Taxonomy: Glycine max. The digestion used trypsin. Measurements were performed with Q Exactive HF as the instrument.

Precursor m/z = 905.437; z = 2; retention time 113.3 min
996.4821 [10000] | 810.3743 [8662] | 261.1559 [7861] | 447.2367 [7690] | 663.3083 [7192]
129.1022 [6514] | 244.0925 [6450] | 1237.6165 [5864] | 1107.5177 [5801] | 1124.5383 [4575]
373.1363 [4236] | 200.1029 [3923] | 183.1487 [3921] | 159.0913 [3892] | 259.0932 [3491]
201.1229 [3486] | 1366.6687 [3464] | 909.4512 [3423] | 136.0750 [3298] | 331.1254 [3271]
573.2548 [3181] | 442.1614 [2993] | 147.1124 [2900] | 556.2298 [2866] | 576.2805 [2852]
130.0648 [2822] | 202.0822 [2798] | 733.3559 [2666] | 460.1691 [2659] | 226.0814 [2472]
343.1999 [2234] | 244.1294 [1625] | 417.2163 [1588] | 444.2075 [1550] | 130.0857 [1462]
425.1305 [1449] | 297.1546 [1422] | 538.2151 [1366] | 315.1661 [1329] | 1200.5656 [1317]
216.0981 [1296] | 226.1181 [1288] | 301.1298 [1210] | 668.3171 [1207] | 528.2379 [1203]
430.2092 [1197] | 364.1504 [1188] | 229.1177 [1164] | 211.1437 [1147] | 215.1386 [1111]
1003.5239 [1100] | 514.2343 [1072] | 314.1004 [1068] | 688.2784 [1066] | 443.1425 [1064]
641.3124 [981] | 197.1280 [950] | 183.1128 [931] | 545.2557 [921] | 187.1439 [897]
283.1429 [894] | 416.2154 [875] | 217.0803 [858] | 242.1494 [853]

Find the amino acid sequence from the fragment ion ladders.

From precursor m/z 905.437 and charge 2+, the neutral mass comes to 1808.859 Da.

Start at 19.018 (water plus a proton) and follow the y series from the C-terminus:
y1 147.1124: +128.0946 = K
y2 261.1559: +114.0435 = N
y3 447.2367: +186.0808 = W
y4 576.2805: +129.0438 = E
y5 663.3083: +87.0278 = S
y6 810.3743: +147.0660 = F
y7 909.4512: +99.0769 = V
y8 996.4821: +87.0309 = S
y9 1124.5383: +128.0562 = Q
y10 1237.6165: +113.0782 = L/I
y11 1366.6687: +129.0522 = E
MH+ exceeds the last y ion by 443.20, corresponding to a gap, left open

b ladder (N-terminus first), start = proton (1.007):
b2 201.1229: +200.1156 = a gap, perhaps L/I + S, or T + V
b3 315.1661: +114.0432 = N
b4 444.2075: +129.0414 = E
b5 573.2548: +129.0473 = E

Putting the steps together: <gap 200.1156>NEELQSVFSEWNK. This is not a full sequence. L = Leu or Ile.

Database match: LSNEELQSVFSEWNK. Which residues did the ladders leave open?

200.1156 = LS (calculated 200.116)
Peptide mass: 1808.858 Da (calculated).

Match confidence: 99%
Annotation: 129.1022 [y1-H2O]; 130.0857 [y1-NH3]; 147.1124 [y1]; 159.0913 [imm W]; 183.1128 [b2-H2O]; 201.1229 [b2]; 202.0822 [internal-SN]; 216.0981 [internal-QS]; 217.0803 [internal-SE]; 226.0814 [internal-NE-H2O]; 242.1494 [internal-LQ]; 244.0925 [internal-NE]; 244.1294 [y2-NH3]; 259.0932 [internal-EE]; 261.1559 [y2]; 297.1546 [b3-H2O]; 301.1298 [internal-WN]; 315.1661 [b3]; 331.1254 [internal-SNE]; 364.1504 [internal-FSE]; 373.1363 [internal-NEE]; 416.2154 [a4]; 430.2092 [y3-NH3]; 444.2075 [b4]; 447.2367 [y3]; 460.1691 [internal-SNEE]; 545.2557 [a5]; 556.2298 [b5-NH3]; 573.2548 [b5]; 576.2805 [y4]; 663.3083 [y5]; 668.3171 [b6-H2O]; 810.3743 [y6]; 909.4512 [y7]; 996.4821 [y8]; 1107.5177 [y9-NH3]; 1124.5383 [y9]; 1237.6165 [y10]; 1366.6687 [y11]